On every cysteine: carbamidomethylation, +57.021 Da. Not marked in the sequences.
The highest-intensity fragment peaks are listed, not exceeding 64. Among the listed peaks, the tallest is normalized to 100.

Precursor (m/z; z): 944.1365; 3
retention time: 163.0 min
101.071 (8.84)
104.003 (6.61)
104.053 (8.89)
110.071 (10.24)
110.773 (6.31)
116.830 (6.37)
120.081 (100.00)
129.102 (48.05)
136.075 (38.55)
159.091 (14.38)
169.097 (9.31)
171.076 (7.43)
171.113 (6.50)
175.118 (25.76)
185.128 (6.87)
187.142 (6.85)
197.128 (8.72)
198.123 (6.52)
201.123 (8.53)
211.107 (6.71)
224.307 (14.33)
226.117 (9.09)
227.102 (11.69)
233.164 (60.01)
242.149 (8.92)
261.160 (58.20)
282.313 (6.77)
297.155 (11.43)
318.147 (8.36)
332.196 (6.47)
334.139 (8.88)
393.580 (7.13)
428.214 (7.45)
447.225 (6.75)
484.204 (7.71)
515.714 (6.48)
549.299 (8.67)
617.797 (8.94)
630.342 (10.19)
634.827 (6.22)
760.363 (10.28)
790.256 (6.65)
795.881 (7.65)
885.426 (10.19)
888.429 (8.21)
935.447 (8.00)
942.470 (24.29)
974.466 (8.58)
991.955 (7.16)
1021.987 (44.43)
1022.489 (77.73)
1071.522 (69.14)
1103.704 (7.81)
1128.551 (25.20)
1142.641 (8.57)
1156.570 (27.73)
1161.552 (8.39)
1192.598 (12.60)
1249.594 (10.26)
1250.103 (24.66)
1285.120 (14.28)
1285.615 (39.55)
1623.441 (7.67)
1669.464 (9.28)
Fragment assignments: 101.071 immonium Q; 120.081 immonium F; 136.075 immonium Y; 171.113 int(GL); 175.118 y1; 201.123 int(IS); 233.164 a2; 242.149 int(AGL); 261.160 b2; 332.196 b3; 334.139 int(FAD); 428.214 y7-H2O++; 447.225 b4; 617.797 y10++; 630.342 y5; 885.426 y15++; 974.466 y8; 1021.987 y17++; 1022.489 y17++ 13C; 1071.522 y18++; 1156.570 y20++; 1249.594 y22++; 1250.103 y22++ 13C; 1285.120 y23++; 1285.615 y23++ 13C
Matches:
1. LFADAGLVCITSFISPYTQDRNNAR selected as M+1 (fair, 80%)
2. LFADAGLVCITSFISPYTQ(deam)DRNNAR (speculative, 5%)
Either deamidation, or the instrument picked a heavier isotope.
Protein match: Bifunctional 3'-phosphoadenosine 5'-phosphosulfate synthase 1 (PAPSS1, O43252); Taxon: Homo sapiens; Precursor neutral mass: 2829.388 Da (M+1 peak)

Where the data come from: The sample originates from Homo sapiens. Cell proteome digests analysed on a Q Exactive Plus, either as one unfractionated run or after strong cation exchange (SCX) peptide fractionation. Proteins were cut into peptides with trypsin. Precursors were fragmented using HCD.